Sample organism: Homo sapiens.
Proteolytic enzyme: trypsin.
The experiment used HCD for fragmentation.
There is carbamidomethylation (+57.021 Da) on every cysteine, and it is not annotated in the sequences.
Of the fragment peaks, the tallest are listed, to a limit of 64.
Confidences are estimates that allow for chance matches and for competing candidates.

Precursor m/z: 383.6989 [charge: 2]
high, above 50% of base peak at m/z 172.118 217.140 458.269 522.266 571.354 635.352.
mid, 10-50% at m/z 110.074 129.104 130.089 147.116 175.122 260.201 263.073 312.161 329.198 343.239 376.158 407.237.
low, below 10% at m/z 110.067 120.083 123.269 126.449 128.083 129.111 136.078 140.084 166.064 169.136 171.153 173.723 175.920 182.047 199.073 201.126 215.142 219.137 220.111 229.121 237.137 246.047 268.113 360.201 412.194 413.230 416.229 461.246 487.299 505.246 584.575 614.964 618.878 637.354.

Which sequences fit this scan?
MLDM(ox)LK (prob. 0.99)

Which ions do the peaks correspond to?
mz,ion
129.10,y1-H2O
130.09,y1-NH3
147.12,y1
201.13,internal-LD-CO
217.14,a2
229.12,internal-LD
260.20,y2
263.07,internal-DM(ox)
343.24,y3-CH4SO
376.16,internal-LDM(ox)
407.24,y3
458.27,y4-CH4SO
505.25,y4-NH3
522.27,y4
571.35,y5-CH4SO
635.35,y5